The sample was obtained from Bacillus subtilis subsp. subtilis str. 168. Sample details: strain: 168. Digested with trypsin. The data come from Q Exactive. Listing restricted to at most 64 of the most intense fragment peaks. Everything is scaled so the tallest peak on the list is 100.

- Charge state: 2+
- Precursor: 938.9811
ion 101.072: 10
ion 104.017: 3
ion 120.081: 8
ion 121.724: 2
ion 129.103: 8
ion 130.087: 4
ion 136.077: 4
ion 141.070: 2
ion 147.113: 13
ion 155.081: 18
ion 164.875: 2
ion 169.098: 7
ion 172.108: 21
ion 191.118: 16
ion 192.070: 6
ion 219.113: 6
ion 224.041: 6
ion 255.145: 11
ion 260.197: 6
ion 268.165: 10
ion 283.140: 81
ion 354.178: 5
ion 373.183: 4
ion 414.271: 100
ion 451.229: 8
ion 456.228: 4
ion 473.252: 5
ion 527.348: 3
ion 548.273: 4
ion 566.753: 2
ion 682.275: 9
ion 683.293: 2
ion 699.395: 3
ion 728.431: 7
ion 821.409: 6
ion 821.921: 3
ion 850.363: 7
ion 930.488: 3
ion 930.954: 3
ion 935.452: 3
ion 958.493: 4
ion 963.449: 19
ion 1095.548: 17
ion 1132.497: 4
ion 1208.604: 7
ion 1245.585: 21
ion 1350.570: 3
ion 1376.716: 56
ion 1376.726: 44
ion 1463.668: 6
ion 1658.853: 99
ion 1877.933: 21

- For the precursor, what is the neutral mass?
  The m/z less the proton mass (1.00728), all multiplied by 2, is 1875.948 Da.

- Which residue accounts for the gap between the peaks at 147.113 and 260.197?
  The spacing comes out at 113.084. That corresponds to leucine or isoleucine (L/I), residue mass 113.084.

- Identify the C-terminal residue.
  Lysine, written K.

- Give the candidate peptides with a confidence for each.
  AFPGQPAIHDDSNIPGLK
Confidence in the match: 99%

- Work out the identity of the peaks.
  101.072 imm(Q); 120.081 imm(F); 129.103 y1-H2O+; 130.087 y1-NH3+; 147.113 y1+; 155.081 int. PG; 169.098 int. PA; 191.118 a2+; 219.113 b2+; 260.197 y2+; 268.165 int. IPG; 283.140 int. PGQ; 354.178 int. GQPA; 373.183 b4+; 414.271 y4+; 451.229 b9-H2O++; 527.348 y5+; 548.273 y10++; 566.753 b11-NH3++; 728.431 y7+; 821.409 y16-NH3++; 958.493 y9+; 1095.548 y10+; 1132.497 b11-NH3+; 1208.604 y11+; 1376.716 y13+; 1463.668 b14+; 1658.853 y16+

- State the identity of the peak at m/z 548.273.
  The peak at m/z 548.273 belongs to y10++, i.e. the last 10 residues (HDDSNIPGLK), charge 2+.

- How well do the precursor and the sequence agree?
  The calculated m/z comes out at 938.9812, for an error of -0.1 ppm.

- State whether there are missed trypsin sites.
  None were missed.

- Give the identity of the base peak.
  For m/z 414.271, the assignment is y4+: the last 4 residues (PGLK), charge 1+.